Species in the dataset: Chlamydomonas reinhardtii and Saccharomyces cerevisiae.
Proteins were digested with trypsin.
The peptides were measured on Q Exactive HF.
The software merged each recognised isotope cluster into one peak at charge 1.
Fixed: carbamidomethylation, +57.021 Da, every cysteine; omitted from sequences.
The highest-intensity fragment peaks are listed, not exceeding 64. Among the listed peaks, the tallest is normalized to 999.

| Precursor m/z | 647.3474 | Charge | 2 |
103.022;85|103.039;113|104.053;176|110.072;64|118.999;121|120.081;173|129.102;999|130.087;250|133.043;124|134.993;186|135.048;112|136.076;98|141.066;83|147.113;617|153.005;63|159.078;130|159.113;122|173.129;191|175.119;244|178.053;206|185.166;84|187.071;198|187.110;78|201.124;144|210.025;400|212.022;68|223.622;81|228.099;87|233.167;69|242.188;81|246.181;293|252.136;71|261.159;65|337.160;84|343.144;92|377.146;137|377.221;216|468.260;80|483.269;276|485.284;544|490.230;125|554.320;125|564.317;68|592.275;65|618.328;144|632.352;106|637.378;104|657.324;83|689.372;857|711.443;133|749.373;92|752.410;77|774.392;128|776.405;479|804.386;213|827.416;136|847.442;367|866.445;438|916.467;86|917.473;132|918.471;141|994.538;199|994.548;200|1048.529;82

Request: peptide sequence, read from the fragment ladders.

Precursor m/z = 647.3474, charge = 2+, neutral mass = 1292.680 Da.

y series | from C-terminus | start H2O + H+ (19.018):
y1 147.113: +128.095 = K
y2 246.181: +99.068 = V
y3 377.221: +131.040 = M
y5 637.378: +260.157 = a gap that fits F + L/I (order open)
y6 752.410: +115.032 = D
y7 866.445: +114.035 = N
y8 994.538: +128.093 = K
From the end of the y ladder to the whole peptide (MH+): 299.15 = a gap that fits L/I + W (order open)

The b-ion series, read from the N-terminus, with a start of 1.007 (one proton):
b ion 187.071: +186.064 = a gap that fits W, or A + D, or E + G (order open)
b ion 657.324: +470.253 = an unassigned stretch
b ion 804.386: +147.062 = F
b ion 917.473: +113.087 = L/I
b ion 1048.529: +131.056 = M
Whole peptide (MH+, less water) minus the last b ion: 227.15 = a gap that fits A + R, or K + V (order open)

Across the two ladders, b 187.071 to the complement of y 994.538: 113.09 = L/I

That gives [186.064]LKNDFLMVK; these steps do not settle the rest. Each L may be isoleucine.

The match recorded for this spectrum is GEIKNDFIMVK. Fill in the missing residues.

- GE: calculated 186.064, observed 186.064
The peptide's calculated mass is 1292.680 Da.

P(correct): 0.99
Peak assignments:
* 129.102 = y1-H2O
* 147.113 = y1
* 866.445 = y7
* 246.181 = y2
* 130.087 = y1-NH3
* 377.221 = y3
* 804.386 = b7
* 994.538 = y8
* 187.071 = b2
* 104.053 = imm. M
* 120.081 = imm. F
* 918.471 = b8 M+1
* 377.146 = NDF internal
* 917.473 = b8
* 159.078 = a2
* 554.320 = y9^2
* 490.230 = NDFI internal
* 637.378 = y5
* 657.324 = b6
* 1048.529 = b9
* 752.410 = y6